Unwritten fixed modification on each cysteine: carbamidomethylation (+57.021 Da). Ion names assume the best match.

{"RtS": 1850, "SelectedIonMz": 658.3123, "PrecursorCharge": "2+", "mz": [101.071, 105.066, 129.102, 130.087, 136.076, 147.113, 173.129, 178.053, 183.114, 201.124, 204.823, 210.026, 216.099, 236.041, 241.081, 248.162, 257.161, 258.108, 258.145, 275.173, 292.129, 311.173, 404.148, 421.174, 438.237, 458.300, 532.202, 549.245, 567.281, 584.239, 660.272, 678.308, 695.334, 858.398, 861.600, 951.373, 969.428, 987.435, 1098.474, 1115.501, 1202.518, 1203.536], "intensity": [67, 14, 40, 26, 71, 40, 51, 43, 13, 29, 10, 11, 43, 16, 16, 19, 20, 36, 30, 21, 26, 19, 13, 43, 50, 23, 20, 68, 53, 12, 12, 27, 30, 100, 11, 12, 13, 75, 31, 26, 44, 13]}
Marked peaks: {"147.113": "y1 +K", "275.173": "y2 +Q", "438.237": "y3 +Y", "567.281": "y4 +E", "695.334": "y5 +Q", "858.398": "y6 +Y", "987.435": "y7 +E", "1115.501": "y8 +Q", "1202.518": "y9 +S", "201.124": "b2 +LS", "129.102": "y1-H2O", "130.087": "y1-NH3", "257.161": "y2-H2O", "258.145": "y2-NH3", "678.308": "y5-NH3", "969.428": "y7-H2O", "1098.474": "y8-NH3", "549.245": "y8-H2O^2", "183.114": "b2-H2O", "311.173": "b3-H2O", "173.129": "a2", "216.099": "int(SQ)", "258.108": "int(QE)", "292.129": "int(YQ)", "421.174": "int(QEY)", "584.239": "int(YQEY)", "101.071": "immonium Q", "136.076": "immonium Y"}
Best match: LSQEYQEYQK, very strong
Mods: none
Chemical formula: C58H86N14O21
Calculated monoisotopic mass: 1314.6092 Da
Precursor error: +0.6 ppm
Intensity explained: 83%
Cleavages seen: 9 of 9
Measured neutral mass: 1314.610 Da

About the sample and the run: The digest was prepared with trypsin. Which instrument and fragmentation? Q Exactive and HCD.